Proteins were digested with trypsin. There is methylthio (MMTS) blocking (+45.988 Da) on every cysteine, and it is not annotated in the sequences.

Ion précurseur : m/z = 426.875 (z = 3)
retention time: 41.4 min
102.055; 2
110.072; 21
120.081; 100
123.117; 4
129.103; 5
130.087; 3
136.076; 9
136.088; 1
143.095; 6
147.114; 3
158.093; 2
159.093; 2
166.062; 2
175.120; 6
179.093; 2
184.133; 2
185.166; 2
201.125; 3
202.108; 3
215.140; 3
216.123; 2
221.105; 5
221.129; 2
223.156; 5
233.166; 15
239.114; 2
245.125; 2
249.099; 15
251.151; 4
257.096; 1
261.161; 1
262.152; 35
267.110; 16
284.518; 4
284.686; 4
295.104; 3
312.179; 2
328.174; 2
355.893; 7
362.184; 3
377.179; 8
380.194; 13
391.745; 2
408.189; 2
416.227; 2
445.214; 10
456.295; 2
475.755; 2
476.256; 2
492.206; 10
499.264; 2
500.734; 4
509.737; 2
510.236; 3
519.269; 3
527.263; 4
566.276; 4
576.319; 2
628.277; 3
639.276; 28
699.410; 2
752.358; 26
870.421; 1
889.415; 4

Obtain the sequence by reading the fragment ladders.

For precursor m/z 426.875 and charge 3+: neutral mass 1277.603 Da.

Stepping through the y ions from the C-terminus, beginning from water plus a proton (19.018):
y1 175.120: +156.102 = R
y2 262.152: +87.032 = S
y3 377.179: +115.027 = D
y4 492.206: +115.027 = D
y5 639.276: +147.070 = F
y6 752.358: +113.082 = L/I
y7 889.415: +137.057 = H
Last y ion to whole peptide (MH+): 389.20 = a gap, left open

b series from the N-terminal end, starting value H+ (1.007):
b2 261.161: +260.154 = a gap, perhaps F + L/I
b4 527.263: +266.102 = a gap, perhaps E + H

From b 261.161, y 889.415 and the neutral mass: 129.04 = E

Combined: (260.154 Da)EHLFDDSR. These steps give only the mass of each gap. Leu and Ile weigh the same, so both are written L.

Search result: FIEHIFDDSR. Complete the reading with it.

FI accounts for the 260.154 gap (calc. 260.152).
Total: 1277.604 Da calculated, 1277.603 Da from the precursor.

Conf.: 99%
Peak labels: imm F (120.081); y_2 (262.152); y_5 (639.276); y_6 (752.358); imm H (110.072); int EH (267.110); int EH-H2O (249.099); a_2 (233.166); int IEH (380.194); y_7 2+ (445.214); y_4 (492.206); y_3 (377.179); y_1 (175.120); int HI-CO (223.156); y_9 2+ (566.276); int HI (251.151); y_7 (889.415); b_4 (527.263); y_8-H2O 2+ (500.734); int IEH-H2O (362.184); int EH-CO (239.114); imm E (102.055); y_1-NH3 (158.093); y_2-NH3 (245.125); y_8 2+ (509.737); b_2 (261.161)